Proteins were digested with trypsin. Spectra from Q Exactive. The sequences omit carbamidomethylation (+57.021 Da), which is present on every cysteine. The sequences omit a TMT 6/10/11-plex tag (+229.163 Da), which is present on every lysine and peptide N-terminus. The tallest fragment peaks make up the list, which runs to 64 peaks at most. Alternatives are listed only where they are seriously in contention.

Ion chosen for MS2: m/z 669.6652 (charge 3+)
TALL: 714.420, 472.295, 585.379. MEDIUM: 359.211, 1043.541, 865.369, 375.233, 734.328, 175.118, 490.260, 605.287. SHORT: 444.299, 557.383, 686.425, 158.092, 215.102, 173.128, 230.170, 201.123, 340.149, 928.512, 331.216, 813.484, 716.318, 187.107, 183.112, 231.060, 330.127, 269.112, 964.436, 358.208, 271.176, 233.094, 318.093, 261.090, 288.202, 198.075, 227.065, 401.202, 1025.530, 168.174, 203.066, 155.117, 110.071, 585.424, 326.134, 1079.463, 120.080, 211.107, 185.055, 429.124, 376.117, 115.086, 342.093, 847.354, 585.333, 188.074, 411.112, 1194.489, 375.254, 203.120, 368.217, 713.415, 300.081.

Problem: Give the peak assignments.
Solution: 714.420 (b4), 472.295 (b2), 585.379 (b3), 359.211 (b1), 1043.541 (b7), 865.369 (y7), 375.233 (y3), 734.328 (y6), 175.118 (y1), 490.260 (y4), 605.287 (y5), 444.299 (a2), 557.383 (a3), 686.425 (a4), 158.092 (y1-NH3), 215.102 (int. VD), 173.128 (int. SL-CO), 230.170 (tag ion), 201.123 (int. SL), 928.512 (b6), 331.216 (a1), 813.484 (b5), 716.318 (y6-H2O), 187.107 (int. VD-CO), 183.112 (int. SL-H2O), 231.060 (int. DD), 330.127 (int. VDD), 964.436 (y8), 358.208 (y3-NH3), 271.176 (y2-NH3), 233.094 (int. ME-CO), 318.093 (int. DDS), 261.090 (int. ME), 288.202 (y2), 1025.530 (b7-H2O), 203.066 (int. DS), 1079.463 (y9), 185.055 (int. DS-H2O), 376.117 (int. MED), 847.354 (y7-H2O), 1194.489 (y10), 300.081 (int. DDS-H2O)

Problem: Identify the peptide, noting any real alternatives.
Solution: ELIEVDDVMEDDSLR
Match probability: 99%
Close rivals: none